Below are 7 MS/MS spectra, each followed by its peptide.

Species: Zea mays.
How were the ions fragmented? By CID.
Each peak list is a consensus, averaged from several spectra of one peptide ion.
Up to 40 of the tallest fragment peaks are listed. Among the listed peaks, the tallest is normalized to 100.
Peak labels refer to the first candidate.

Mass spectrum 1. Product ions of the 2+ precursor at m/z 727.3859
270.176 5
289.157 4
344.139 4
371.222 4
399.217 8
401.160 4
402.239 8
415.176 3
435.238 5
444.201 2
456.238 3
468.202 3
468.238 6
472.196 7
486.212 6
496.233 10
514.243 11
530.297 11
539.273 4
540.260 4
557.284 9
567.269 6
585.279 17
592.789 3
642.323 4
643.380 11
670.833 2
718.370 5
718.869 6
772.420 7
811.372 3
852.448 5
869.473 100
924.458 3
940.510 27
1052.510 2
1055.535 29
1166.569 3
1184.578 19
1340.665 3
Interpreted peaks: y2 (289.157), y3 (402.239), y4 (530.297), y5 (643.380), y6 (772.420), y7 (869.473), y7^2+ (435.238), y8 (940.510), y9 (1055.535), y10 (1184.578), y10^2+ (592.789), y11^2+ (642.323), y12 (1340.665), y12^2+ (670.833), b3 (270.176), b4 (399.217), b5 (514.243), b6 (585.279), b8 (811.372), b9 (924.458), b10 (1052.510), y7-NH3 (852.448), y10-H2O (1166.569), b5-H2O (496.233), b6-H2O (567.269), a4 (371.222), a6 (557.284), precursor-H2O^2+ (718.370), precursor-NH3^2+ (718.869), int. VED (344.139), int. GVED (401.160), int. VEDA (415.176), int. PELQ (468.238)
Peptide: LGVEDAPELQLNR (very strong, 99%)

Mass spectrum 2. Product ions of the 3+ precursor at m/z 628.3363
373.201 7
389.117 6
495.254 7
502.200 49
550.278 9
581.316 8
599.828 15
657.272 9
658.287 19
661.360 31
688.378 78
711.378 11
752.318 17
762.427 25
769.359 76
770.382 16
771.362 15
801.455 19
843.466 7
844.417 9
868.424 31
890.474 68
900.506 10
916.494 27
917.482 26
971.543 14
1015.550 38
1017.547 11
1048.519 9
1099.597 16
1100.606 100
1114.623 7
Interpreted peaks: y6 (688.378), y7 (801.455), y8 (916.494), y9 (1015.550), y10 (1114.623), b3 (389.117), b4 (502.200), b7 (769.359), b8 (868.424), b7-NH3 (752.318), int. PGIVVD (581.316), y8 13C (917.482)
Peptide: NC(cam)NLPGIVVDLPTLTEK (strong, 90%)

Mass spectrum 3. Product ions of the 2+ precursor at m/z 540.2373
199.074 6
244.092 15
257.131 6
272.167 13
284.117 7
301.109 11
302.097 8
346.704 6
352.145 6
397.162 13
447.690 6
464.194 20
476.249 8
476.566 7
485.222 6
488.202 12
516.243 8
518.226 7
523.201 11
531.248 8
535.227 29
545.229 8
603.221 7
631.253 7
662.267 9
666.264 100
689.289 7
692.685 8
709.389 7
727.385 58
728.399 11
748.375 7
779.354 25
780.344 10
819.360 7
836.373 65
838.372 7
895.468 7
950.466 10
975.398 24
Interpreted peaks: y4 (464.194), y5 (535.227), y6 (666.264), y7 (779.354), y8 (836.373), b2 (244.092), b3 (301.109), b5 (545.229), y8-NH3 (819.360), b4-NH3 (397.162), int. ADD (302.097), y7 13C (780.344)
Peptide: NEGIMADDSK (very strong, 99%)

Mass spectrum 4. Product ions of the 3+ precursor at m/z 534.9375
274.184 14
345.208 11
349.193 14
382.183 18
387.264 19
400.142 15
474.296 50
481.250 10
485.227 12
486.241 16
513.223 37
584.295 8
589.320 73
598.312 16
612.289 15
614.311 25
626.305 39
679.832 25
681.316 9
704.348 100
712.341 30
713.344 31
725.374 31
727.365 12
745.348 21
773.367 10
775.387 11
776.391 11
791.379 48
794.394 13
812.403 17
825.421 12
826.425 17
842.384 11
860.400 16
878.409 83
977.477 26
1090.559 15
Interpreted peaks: y2 (274.184), y3 (387.264), y4 (474.296), y5 (589.320), y6 (704.348), y7 (791.379), y8 (878.409), y9 (977.477), y10 (1090.559), y11^2+ (614.311), y12^2+ (679.832), y13^2+ (745.348), b4 (513.223), b5 (626.305), b6 (725.374), b7 (812.403), y7-H2O (773.367), y8-H2O (860.400), b7-H2O (794.394), a4 (485.227), a5 (598.312), int. MHL (382.183), int. MMH (400.142), int. MHLV (481.250)
Peptide: LMMHLVSSDDSLVR (very strong, 99%)

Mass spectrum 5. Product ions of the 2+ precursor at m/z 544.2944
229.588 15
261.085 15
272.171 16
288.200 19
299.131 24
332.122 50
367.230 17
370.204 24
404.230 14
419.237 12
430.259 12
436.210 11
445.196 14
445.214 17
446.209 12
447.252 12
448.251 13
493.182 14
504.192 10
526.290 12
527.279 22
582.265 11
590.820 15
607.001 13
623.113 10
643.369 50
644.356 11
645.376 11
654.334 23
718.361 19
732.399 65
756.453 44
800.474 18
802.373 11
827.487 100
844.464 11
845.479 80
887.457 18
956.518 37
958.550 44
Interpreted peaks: y4 (447.252), y6 (643.369), y7 (756.453), y8 (827.487), y9 (956.518), b2 (261.085), b3 (332.122), b4 (445.214), y5-H2O (526.290), y5-NH3 (527.279), int. PSN (299.131)
Peptide: MEALVPSNVK (very strong, 99%)

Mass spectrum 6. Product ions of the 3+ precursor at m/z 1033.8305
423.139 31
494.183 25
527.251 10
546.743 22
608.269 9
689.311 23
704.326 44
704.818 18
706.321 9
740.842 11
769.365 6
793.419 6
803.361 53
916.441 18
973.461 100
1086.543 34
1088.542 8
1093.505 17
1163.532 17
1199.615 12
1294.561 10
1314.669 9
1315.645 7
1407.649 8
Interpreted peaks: y5 (689.311), y6 (803.361), y7 (916.441), y8 (973.461), y9 (1086.543), y10 (1199.615), y11 (1314.669), b10 (1163.532), b11 (1294.561), b12 (1407.649), int. GSYD (423.139), int. PFFTD (608.269)
Peptide: LPFFTDNEQAMLAGSYDILGINYYTSR (strong, 90%)

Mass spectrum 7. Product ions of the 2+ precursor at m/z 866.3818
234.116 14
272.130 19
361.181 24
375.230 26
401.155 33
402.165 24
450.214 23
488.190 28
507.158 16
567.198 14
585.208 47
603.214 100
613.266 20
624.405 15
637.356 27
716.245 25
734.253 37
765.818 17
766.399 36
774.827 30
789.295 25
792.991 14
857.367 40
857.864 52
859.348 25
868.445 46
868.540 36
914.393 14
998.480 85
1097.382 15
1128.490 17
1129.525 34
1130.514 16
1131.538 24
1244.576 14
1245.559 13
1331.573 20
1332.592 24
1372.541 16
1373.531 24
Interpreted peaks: y3 (375.230), y5 (637.356), y6 (766.399), y8 (998.480), y9 (1129.525), y11 (1331.573), b4 (401.155), b5 (488.190), b6 (603.214), b7 (734.253), y13-NH3^2+ (765.818), b6-H2O (585.208), b7-H2O (716.245), precursor-H2O^2+ (857.367), precursor-NH3^2+ (857.864), y9 13C (1130.514), y11 13C (1332.592)
Peptide: PSSESDMMTEYVVTR (very strong, 99%)